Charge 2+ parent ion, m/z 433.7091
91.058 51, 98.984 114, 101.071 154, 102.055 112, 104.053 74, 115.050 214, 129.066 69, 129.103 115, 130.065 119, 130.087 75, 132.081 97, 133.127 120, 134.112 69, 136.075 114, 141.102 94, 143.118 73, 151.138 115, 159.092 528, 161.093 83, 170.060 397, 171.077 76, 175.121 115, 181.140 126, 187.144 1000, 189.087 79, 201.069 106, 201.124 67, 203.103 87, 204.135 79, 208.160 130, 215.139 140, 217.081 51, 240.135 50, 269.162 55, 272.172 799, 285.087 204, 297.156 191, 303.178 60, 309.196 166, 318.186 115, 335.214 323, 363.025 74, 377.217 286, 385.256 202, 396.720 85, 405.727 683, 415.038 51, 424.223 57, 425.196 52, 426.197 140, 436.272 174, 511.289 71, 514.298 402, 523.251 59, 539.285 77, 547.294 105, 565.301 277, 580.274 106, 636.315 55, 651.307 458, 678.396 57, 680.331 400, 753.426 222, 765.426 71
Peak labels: 181.140 -> y1 +R(+6), 335.214 -> y3 +PG, 565.301 -> y5 +ET, 680.331 -> y6 +D, 318.186 -> y3-NH3, 547.294 -> y5-H2O, 425.196 -> precursor-NH3++, 102.055 -> E immonium, 159.092 -> W immonium
Assignment: WDETPGR(+6)
Estimated confidence: 98%
Close rivals: none
Mods: a heavy SILAC label on R7 | Explained intensity: 19% | Cleavages seen: 4 of 6 | Protein match: Splicing factor 3B subunit 1 (SF3B1, O75533) | Protein's organism: Homo sapiens | Precursor neutral mass: 865.404 Da

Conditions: The analysed material came from Homo sapiens. Experimental condition: strain: HAP1; material: cells; dose: 5 µM; time: 4 hours; extract: diGly (ubiquitin remnant) peptide enrichment. enzyme=trypsin. Tandem mass spectra were obtained on Q Exactive Plus by means of HCD fragmentation.